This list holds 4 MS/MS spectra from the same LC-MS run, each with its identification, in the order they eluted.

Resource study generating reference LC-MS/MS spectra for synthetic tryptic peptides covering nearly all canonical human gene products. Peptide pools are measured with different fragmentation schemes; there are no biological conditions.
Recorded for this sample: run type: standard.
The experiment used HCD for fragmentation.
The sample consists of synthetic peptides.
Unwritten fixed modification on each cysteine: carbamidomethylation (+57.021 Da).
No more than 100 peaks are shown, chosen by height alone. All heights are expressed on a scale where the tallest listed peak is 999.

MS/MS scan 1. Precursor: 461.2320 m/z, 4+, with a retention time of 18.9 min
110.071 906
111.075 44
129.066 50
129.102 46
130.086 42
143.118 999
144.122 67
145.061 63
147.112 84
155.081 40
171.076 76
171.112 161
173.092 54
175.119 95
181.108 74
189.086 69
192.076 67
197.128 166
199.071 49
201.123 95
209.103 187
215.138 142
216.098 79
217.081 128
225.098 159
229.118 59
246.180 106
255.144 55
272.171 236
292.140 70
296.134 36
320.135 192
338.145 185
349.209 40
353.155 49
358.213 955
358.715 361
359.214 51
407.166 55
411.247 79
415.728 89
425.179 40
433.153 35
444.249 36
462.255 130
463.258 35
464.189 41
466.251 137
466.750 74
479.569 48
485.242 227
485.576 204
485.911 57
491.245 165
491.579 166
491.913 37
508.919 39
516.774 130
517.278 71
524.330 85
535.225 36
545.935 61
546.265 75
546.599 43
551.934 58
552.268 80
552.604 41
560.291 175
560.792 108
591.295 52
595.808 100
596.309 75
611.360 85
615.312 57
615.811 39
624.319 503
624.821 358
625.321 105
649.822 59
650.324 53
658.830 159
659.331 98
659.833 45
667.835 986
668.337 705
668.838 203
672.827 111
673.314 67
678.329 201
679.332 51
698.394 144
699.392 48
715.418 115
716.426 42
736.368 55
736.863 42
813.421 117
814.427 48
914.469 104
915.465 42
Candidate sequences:
#1 AVEAHSGASTTDSSLRPR: 0.99
Mods: none
Explained peaks:
143.118  a2
667.835  y13++
358.213  y6++
110.071  H immonium
668.337  y13++ isotope
624.319  y12++
358.715  y6++ isotope
624.821  y12++ isotope
272.171  y2
668.838  y13++ 2nd isotope
320.135  internal EAH-H2O
209.103  internal AH
338.145  internal EAH
560.291  y10++
491.579  y14+++ isotope
491.245  y14+++
171.112  b2
658.830  y13-H2O++
225.098  internal HS
698.394  y6-NH3
466.251  y8++
516.774  y9++
217.081  internal TD
813.421  y7-NH3
715.418  y6
560.792  y10++ isotope
625.321  y12++ 2nd isotope
914.469  y8-NH3
595.808  y11++
659.331  y13-H2O++ isotope
201.123  internal SL
175.119  y1
415.728  y7++
524.330  y4-NH3
611.360  y5-NH3
411.247  y3-NH3
216.098  internal SGA
171.076  internal ST-H2O
596.309  y11++ isotope
466.750  y8++ isotope
181.108  internal AH-CO
517.278  y9++ isotope
189.086  internal ST
144.122  a2 isotope
145.061  internal SG
229.118  internal VE
615.312  y12-H2O++
255.144  y2-NH3
736.368  y14++
359.214  y6++ 2nd isotope
129.066  internal GA
199.071  internal TD-H2O
353.155  internal AHSG
699.392  y6-NH3 isotope
814.427  y7-NH3 isotope
659.833  y13-H2O++ 2nd isotope
111.075  H immonium isotope
716.426  y6 isotope
915.465  y8-NH3 isotope
425.179  internal EAHS
349.209  y6-H2O++
615.811  y12-H2O++ isotope
491.913  y14+++ 2nd isotope
296.134  internal AHS

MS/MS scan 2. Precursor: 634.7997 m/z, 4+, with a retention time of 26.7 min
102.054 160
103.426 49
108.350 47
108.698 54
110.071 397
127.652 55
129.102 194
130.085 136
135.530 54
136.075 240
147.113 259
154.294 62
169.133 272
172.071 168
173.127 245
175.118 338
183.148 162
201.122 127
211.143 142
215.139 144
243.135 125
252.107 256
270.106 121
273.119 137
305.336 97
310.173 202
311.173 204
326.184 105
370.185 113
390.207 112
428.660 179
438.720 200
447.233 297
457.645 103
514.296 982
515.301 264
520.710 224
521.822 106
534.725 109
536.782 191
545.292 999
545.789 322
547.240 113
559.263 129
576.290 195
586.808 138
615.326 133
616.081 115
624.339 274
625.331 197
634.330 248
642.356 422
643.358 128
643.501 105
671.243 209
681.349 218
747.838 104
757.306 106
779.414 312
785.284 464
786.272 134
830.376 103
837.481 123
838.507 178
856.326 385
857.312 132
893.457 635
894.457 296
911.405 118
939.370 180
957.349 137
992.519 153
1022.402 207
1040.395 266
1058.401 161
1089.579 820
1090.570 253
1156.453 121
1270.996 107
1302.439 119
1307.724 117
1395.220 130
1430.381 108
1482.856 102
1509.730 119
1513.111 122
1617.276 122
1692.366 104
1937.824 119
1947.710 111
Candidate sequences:
#1 EGDSYHNATTVNGTPVNHQPLER: 0.90
Mods: none
Explained peaks:
545.292  y9++
514.296  y4
1089.579  y9
893.457  y7
785.284  b7-H2O
642.356  y5
110.071  H immonium
856.326  b8-H2O
175.118  y1
545.789  y9++ isotope
779.414  y6
447.233  y7++
894.457  y7 isotope
515.301  y4 isotope
252.107  internal HN
173.127  internal TV-CO
136.075  Y immonium
681.349  y12++
671.243  b6-H2O
311.173  internal PVN
438.720  y7-NH3++
625.331  y5-NH3
576.290  internal PVNHQ
536.782  y9-NH3++
428.660  b8-H2O++
172.071  internal NG
183.148  internal PL-CO
102.054  a1
992.519  y8
215.139  internal LE-CO
211.143  internal PL
586.808  y10-H2O++
273.119  internal NGT
786.272  b7-NH3
615.326  y11-H2O++
857.312  b8-NH3
643.358  y5 isotope
201.122  internal TV
243.135  internal LE
390.207  y6++

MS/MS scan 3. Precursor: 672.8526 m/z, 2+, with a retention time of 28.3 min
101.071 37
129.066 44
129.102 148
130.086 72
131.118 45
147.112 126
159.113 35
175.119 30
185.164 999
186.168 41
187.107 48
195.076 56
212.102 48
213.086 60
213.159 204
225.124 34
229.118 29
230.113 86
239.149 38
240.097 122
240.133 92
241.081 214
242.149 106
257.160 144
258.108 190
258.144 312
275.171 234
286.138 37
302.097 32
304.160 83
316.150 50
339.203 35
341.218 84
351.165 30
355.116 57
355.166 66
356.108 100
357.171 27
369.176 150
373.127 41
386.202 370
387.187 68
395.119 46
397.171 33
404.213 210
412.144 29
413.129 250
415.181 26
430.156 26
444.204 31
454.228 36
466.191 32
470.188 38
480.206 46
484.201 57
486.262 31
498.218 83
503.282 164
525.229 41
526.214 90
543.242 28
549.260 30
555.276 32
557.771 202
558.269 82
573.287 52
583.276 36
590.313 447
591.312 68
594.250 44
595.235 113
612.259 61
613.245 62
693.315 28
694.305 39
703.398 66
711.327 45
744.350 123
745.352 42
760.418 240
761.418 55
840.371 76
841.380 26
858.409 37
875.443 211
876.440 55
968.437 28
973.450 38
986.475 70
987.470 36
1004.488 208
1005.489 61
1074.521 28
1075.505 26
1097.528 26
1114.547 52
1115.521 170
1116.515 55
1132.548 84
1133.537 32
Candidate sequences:
#1 VIQEDGLSVEQK: 0.99
Mods: none
Explained peaks:
185.164  a2
590.313  y5
386.202  y3-H2O
258.144  y2-NH3
760.418  y7
275.171  y2
875.443  y8
404.213  y3
1004.488  y9
213.159  b2
557.771  y10-H2O++
258.108  internal QE
1115.521  y10-NH3
503.282  y4
129.102  y1-H2O
257.160  y2-H2O
147.112  y1
240.097  internal QE-H2O
242.149  internal IQ
230.113  internal QE-CO
1132.548  y10
341.218  b3
558.269  y10-H2O++ isotope
130.086  y1-NH3
986.475  y9-H2O
387.187  y3-NH3
591.312  y5 isotope
703.398  y6
1005.489  y9 isotope
761.418  y7 isotope
876.440  y8 isotope
1116.515  y10-NH3 isotope
573.287  y5-NH3
316.150  internal SVE
187.107  internal SV
186.168  a2 isotope
101.071  Q immonium
286.138  internal DGL
987.470  y9-H2O isotope
159.113  internal SV-CO
302.097  internal EDG
229.118  internal VE
415.181  internal EDGL
430.156  internal QEDG

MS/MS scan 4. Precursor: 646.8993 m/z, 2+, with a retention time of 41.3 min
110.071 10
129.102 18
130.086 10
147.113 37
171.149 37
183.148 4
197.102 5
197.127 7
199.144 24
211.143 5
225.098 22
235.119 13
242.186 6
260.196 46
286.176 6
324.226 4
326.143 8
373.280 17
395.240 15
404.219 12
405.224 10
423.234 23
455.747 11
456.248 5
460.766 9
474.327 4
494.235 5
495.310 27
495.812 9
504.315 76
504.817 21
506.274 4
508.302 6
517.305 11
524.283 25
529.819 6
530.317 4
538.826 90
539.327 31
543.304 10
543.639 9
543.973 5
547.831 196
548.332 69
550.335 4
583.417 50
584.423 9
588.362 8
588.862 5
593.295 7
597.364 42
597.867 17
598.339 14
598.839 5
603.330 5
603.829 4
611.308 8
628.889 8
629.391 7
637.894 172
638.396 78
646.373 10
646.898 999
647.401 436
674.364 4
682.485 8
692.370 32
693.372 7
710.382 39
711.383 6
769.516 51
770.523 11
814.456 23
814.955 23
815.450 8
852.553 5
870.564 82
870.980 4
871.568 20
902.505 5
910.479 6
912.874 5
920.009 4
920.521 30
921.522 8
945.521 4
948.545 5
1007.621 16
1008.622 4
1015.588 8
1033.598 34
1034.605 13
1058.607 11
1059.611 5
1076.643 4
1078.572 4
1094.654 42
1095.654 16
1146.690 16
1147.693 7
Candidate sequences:
#1 VVSHTSVPLLLK: 0.99
Mods: none
Explained peaks:
646.898  precursor++
647.401  precursor++ isotope
547.831  y10++
637.894  precursor-H2O++
538.826  y10-H2O++
870.564  y8
638.396  precursor-H2O++ isotope
504.315  y9++
548.332  y10++ isotope
769.516  y7
583.417  y5
260.196  y2
597.364  y11++
1094.654  y10
710.382  b7
147.113  y1
171.149  a2
1033.598  b10
692.370  b7-H2O
539.327  y10-H2O++ isotope
920.521  b9
495.310  y9-H2O++
524.283  b5
199.144  b2
423.234  b4
225.098  internal SH
504.817  y9++ isotope
871.568  y8 isotope
129.102  y1-H2O
597.867  y11++ isotope
373.280  y3
1146.690  b11
1095.654  y10 isotope
1007.621  y9
395.240  a4
1034.605  b10 isotope
404.219  b8++
517.305  b10++
770.523  y7 isotope
130.086  y1-NH3
110.071  H immonium
584.423  y5 isotope
495.812  y9-H2O++ isotope
460.766  b9++
682.485  y6
921.522  b9 isotope
588.362  y11-H2O++
611.308  b6
326.143  internal SHT
1015.588  b10-H2O
693.372  b7-H2O isotope
197.127  internal VP
1147.693  b11 isotope
286.176  b3
242.186  y2-H2O
508.302  b10-H2O++
711.383  b7 isotope
197.102  internal SH-CO
588.862  y11-H2O++ isotope
902.505  b9-H2O
211.143  internal PL
852.553  y8-H2O
1008.622  y9 isotope
183.148  internal PL-CO
1076.643  y10-H2O
324.226  internal PLL
506.274  b5-H2O